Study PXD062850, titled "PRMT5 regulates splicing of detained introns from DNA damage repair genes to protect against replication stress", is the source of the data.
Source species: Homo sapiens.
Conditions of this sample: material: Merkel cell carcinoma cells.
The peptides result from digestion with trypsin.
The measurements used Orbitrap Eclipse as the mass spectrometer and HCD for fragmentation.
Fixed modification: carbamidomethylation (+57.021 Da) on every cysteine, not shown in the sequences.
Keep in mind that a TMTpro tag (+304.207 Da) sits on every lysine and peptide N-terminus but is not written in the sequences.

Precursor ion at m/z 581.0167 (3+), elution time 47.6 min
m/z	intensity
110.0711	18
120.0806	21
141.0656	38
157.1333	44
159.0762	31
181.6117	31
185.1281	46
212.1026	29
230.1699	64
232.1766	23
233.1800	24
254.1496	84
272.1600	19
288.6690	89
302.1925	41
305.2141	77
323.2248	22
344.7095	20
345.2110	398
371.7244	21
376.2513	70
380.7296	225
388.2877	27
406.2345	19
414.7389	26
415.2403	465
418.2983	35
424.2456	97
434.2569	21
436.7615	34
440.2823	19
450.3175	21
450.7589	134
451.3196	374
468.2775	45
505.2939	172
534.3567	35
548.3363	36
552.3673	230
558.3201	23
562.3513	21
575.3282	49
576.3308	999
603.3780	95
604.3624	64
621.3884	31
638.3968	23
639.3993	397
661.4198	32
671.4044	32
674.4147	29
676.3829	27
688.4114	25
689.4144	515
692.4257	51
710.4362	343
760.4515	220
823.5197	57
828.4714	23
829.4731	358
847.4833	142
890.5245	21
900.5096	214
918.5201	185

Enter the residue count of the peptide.
12 residues long.

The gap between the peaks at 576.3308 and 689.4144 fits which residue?
Gap: 113.0836 | Match: leucine or isoleucine (L/I) | Residue mass: 113.0841

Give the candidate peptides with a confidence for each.
AEALASAIASTK - 0.99

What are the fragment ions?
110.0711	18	none
120.0806	21	none
141.0656	38	internal AS-H2O
157.1333	44	internal AL-CO
159.0762	31	internal AS
181.6117	31	none
185.1281	46	internal AL
212.1026	29	none
230.1699	64	none
232.1766	23	none
233.1800	24	none
254.1496	84	internal LAS-H2O
272.1600	19	internal LAS
288.6690	89	none
302.1925	41	none
305.2141	77	cleaved tag
323.2248	22	none
344.7095	20	none
345.2110	398	none
371.7244	21	none
376.2513	70	b1
380.7296	225	none
388.2877	27	none
406.2345	19	none
414.7389	26	none
415.2403	465	none
418.2983	35	none
424.2456	97	none
434.2569	21	none
436.7615	34	none
440.2823	19	none
450.3175	21	none
450.7589	134	none
451.3196	374	y1
468.2775	45	none
505.2939	172	b2
534.3567	35	y2-H2O
548.3363	36	a3
552.3673	230	y2
558.3201	23	b3-H2O
562.3513	21	none
575.3282	49	none
576.3308	999	b3
603.3780	95	none
604.3624	64	none
621.3884	31	y3-H2O
638.3968	23	none
639.3993	397	y3
661.4198	32	a4
671.4044	32	b4-H2O
674.4147	29	none
676.3829	27	none
688.4114	25	none
689.4144	515	b4
692.4257	51	y4-H2O
710.4362	343	y4
760.4515	220	b5
823.5197	57	y5
828.4714	23	none
829.4731	358	b6-H2O
847.4833	142	b6
890.5245	21	a7
900.5096	214	b7-H2O
918.5201	185	b7